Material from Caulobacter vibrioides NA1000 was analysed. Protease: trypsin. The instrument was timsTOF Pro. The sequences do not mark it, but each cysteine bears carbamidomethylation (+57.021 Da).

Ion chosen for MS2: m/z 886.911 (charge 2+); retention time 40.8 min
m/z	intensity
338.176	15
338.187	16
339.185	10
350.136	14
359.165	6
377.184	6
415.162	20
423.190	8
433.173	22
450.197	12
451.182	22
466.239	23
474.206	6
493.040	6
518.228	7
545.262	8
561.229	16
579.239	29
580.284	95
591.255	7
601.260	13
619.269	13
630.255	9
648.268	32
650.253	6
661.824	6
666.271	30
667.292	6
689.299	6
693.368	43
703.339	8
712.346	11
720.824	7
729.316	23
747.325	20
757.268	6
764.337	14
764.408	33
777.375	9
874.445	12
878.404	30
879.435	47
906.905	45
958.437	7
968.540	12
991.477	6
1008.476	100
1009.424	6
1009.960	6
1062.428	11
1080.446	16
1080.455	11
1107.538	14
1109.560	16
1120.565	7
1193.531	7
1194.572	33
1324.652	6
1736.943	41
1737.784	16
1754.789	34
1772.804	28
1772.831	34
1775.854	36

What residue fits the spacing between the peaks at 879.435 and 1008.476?
The gap comes to 129.041. The residue that fits is glutamate (E), residue mass 129.043.

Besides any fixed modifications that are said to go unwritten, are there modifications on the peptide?
None.

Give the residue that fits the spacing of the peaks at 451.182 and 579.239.
A difference of 128.057 is observed; it matches glutamine (Q), residue mass 128.059.

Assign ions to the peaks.
338.187 = y2 | 350.136 = b3 | 377.184 = internal-FTQ | 423.190 = a4 | 433.173 = b4-H2O | 451.182 = b4 | 466.239 = y3 | 545.262 = y9-H2O^2 | 561.229 = b5-H2O | 579.239 = b5 | 580.284 = y4 | 648.268 = b6-H2O | 661.824 = y11^2 | 666.271 = b6 | 693.368 = y5 | 703.339 = y12-H2O^2 | 712.346 = y12^2 | 747.325 = b7-H2O | 764.408 = y6 | 777.375 = y13-NH3^2 | 878.404 = precursor-NH3^2 | 879.435 = y7 | 1008.476 = y8 | 1009.424 = b9 | 1062.428 = b10-H2O | 1080.446 = b10 | 1107.538 = y9 | 1193.531 = b11 | 1194.572 = y10 | 1772.804 = precursor

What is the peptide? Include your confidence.
SDFTQSVEDAINQYR [near certain, 99%]